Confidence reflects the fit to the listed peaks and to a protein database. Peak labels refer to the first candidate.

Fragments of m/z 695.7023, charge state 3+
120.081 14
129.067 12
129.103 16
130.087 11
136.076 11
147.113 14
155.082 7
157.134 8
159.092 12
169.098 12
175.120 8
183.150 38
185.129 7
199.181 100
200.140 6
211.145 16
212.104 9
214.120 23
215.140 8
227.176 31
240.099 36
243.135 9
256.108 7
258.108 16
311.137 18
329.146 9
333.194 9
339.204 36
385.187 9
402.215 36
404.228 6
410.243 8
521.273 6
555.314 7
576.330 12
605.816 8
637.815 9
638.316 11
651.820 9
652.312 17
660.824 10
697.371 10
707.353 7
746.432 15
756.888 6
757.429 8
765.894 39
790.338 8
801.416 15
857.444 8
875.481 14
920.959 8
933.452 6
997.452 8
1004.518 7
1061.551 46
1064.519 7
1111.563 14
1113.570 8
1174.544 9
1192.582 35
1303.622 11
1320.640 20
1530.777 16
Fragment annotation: 147.113: y1 +K | 576.330: y4 +RW[Oxidation]A | 746.432: y6 +AV | 875.481: y7 +E | 1004.518: y8 +E | 1061.551: y9 +G | 1192.582: y10 +M | 1320.640: y11 +Q | 660.824: y11++ | 1530.777: y13 +PI | 765.894: y13++ | 801.416: y14++ +A | 227.176: b2 +LI | 555.314: b5 +EQA | 129.103: y1-H2O | 130.087: y1-NH3 | 200.140: y2-H2O | 402.215: y3-H2O | 1303.622: y11-NH3 | 651.820: y11-H2O++ | 652.312: y11-NH3++ | 756.888: y13-H2O++ | 920.959: y16-H2O++ | 199.181: a2 | 169.098: int. AP | 183.150: int. PI-CO | 211.145: int. PI | 215.140: int. IE-CO | 240.099: int. EQ-H2O | 243.135: int. IE | 258.108: int. EQ | 311.137: int. EQA-H2O | 329.146: int. EQA | 339.204: int. PIQ | 410.243: int. QAPI | 159.092: imm. W
Proposed peptide: LIEQAPIQMGEEAVRW[Oxidation]AK (near certain)
Modified residues: oxidation on W16 | Molecular formula: C92H149N25O28S | Theoretical neutral mass: 2084.0725 Da | Precursor mass error: +6.0 ppm | Bonds covered: 11 of 17 | From protein: Telomere-associated protein RIF1 (RIF1, Q5UIP0) | Precursor neutral mass: 2084.085 Da | Residues whose order the peaks leave open: E3-Q4, P6-I7, A13-V14, R15-A17

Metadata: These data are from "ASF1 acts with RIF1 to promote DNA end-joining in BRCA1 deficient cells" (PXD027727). Taxon: Homo sapiens. Conditions of this sample: strain: HEK293T; material: cells; genotype: SFB tag knock-in at endogenous RIF1 N-terminus; treatment: bait: SFB-RIF1; extract: chromatin fraction, tandem affinity purification. The digest was prepared with trypsin. The spectra come from Q Exactive HF, and fragmentation was by HCD.